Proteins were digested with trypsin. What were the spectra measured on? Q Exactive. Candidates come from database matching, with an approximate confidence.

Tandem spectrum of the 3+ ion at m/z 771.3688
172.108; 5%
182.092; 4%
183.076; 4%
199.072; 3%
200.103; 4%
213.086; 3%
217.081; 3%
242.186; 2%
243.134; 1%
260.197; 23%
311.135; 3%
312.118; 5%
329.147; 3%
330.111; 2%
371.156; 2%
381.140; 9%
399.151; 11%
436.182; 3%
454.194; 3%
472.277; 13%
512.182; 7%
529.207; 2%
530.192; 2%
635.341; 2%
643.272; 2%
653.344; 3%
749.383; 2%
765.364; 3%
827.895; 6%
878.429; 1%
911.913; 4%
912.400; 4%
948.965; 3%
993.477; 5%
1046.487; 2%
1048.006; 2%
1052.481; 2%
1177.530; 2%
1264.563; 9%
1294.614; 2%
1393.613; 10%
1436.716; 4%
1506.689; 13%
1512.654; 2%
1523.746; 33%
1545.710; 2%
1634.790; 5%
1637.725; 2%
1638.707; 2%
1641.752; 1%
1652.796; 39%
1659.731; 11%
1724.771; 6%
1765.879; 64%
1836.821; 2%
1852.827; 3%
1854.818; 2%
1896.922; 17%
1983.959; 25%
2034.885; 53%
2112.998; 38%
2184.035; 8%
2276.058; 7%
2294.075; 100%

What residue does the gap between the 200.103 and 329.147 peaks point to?
The spacing comes out at 129.044. That corresponds to glutamate (E), residue mass 129.043.

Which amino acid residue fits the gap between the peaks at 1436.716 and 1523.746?
For a gap of 87.030, the match is serine (S), with residue mass 87.032.

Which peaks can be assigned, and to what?
y2+ (260.197) | y4+ (472.277) | y5+ (635.341) | y6+ (749.383) | y7+ (878.429) | y11++ (653.344) | y12+ (1436.716) | y13+ (1523.746) | y14+ (1652.796) | y15+ (1765.879) | y16+ (1896.922) | y16++ (948.965) | y17+ (1983.959) | y18+ (2112.998) | y19+ (2184.035) | b2+ (200.103) | b3+ (329.147) | y2-H2O+ (242.186) | y14-H2O+ (1634.790) | y18-H2O++ (1048.006) | b2-H2O+ (182.092) | b2-NH3+ (183.076) | b3-H2O+ (311.135) | b3-NH3+ (312.118) | b4-NH3+ (399.151) | b5-H2O+ (529.207) | b5-NH3+ (530.192) | b6-NH3+ (643.272) | b14-H2O+ (1545.710) | b16-H2O++ (911.913) | b16-NH3++ (912.400) | b18-H2O+ (2034.885) | a2+ (172.108) | precursor-H2O+++ (765.364) | int(ES-H2O) (199.072) | int(PD) (213.086) | int(ES) (217.081) | int(LE) (243.134)

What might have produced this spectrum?
#1 QAESMLESMASRIENYPDIK, 99%